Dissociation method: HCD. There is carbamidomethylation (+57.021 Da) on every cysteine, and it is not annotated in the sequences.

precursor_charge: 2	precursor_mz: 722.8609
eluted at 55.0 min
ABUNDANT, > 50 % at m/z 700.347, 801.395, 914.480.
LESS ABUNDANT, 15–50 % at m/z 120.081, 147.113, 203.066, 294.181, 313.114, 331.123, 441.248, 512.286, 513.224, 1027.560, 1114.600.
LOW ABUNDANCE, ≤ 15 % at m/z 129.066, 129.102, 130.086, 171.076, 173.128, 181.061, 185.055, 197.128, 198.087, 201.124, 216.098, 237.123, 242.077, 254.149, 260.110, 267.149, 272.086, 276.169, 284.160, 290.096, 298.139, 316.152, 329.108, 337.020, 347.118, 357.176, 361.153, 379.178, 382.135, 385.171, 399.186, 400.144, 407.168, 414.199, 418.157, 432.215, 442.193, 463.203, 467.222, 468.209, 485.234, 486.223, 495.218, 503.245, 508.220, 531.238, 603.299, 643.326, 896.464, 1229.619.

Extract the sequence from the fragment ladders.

The uncharged mass of the precursor at m/z 722.8609 (2+) is 1443.707 Da.

y series, C-terminal end first, starting from the mass of water plus a proton (19.018):
y1 147.113: +128.095 = K
y2 294.181: +147.068 = F
y3 441.248: +147.067 = F
y4 512.286: +71.038 = A
y5 643.326: +131.040 = M
y6 700.347: +57.021 = G
y7 801.395: +101.048 = T
y8 914.480: +113.085 = L/I
y9 1027.560: +113.080 = L/I
y10 1114.600: +87.040 = S
y11 1229.619: +115.019 = D
Whole peptide (MH+) minus the last y ion: 215.10 = possibly N + T, or Q + S

The b ions, taken from the N-terminus, build up from a proton (1.007):
b? 129.066: +128.059 = possibly Q, or A + G
b? 216.098: +87.032 = S
b? 331.123: +115.025 = D
b? 418.157: +87.034 = S
b? 531.238: +113.081 = L/I

Reading, N- to C-terminus: <gap 128.059>SDSLLTGMAFFK (unresolved stretches are given as masses). L stands for leucine or isoleucine, which have the same mass.

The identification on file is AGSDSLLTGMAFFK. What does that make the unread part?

128.059: AG, 128.059 by calculation
The peptide's calculated mass is 1443.707 Da.

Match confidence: 0.99
Fragment annotation: 120.081 -> immonium F; 129.066 -> b2; 129.102 -> y1-H2O; 130.086 -> y1-NH3; 147.113 -> y1; 173.128 -> SL-CO internal; 185.055 -> SD-H2O internal; 198.087 -> b3-H2O; 201.124 -> SL internal; 203.066 -> SD internal; 216.098 -> b3; 272.086 -> SDS-H2O internal; 276.169 -> y2-H2O; 290.096 -> SDS internal; 294.181 -> y2; 298.139 -> DSL-H2O internal; 313.114 -> b4-H2O; 316.152 -> DSL internal; 331.123 -> b4; 347.118 -> GSDS internal; 361.153 -> TGMA internal; 400.144 -> b5-H2O; 418.157 -> b5; 441.248 -> y3; 503.245 -> a6; 512.286 -> y4; 513.224 -> b6-H2O; 531.238 -> b6; 643.326 -> y5; 700.347 -> y6; 801.395 -> y7; 896.464 -> y8-H2O; 914.480 -> y8; 1027.560 -> y9; 1114.600 -> y10; 1229.619 -> y11